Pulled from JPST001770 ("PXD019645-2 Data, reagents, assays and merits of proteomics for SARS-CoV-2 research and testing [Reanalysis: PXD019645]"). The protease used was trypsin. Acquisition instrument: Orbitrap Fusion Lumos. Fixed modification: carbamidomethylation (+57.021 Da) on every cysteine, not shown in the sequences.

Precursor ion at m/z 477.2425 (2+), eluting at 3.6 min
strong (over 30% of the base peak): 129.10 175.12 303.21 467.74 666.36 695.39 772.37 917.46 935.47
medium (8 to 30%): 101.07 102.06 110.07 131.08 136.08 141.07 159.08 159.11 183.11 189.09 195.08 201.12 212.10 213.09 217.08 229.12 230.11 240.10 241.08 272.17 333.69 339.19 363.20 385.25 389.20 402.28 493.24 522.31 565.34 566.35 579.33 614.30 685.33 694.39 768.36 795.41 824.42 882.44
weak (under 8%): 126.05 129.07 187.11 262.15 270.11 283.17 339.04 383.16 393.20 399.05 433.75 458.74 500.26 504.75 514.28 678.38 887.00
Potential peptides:
1. ASESGHLPR | 0.99
Modifications: none; Monoisotopic mass: 952.4726 Da; Precursor mass error: -2.3 ppm; Backbone bonds with an ion: 8 of 8; Precursor neutral mass: 952.470 Da; Order not fixed by the main ion series: none
Assigned peaks: imm. E (102.06); imm. H (110.07); a2 (131.08); b2-H2O (141.07); b2 (159.08); y1 (175.12); b3-H2O (270.11); y2 (272.17); y6++ (333.69); y3 (385.25); y7-H2O++ (389.20); y4 (522.31); y5 (579.33); y6 (666.36); y7 (795.41); y8 (882.44)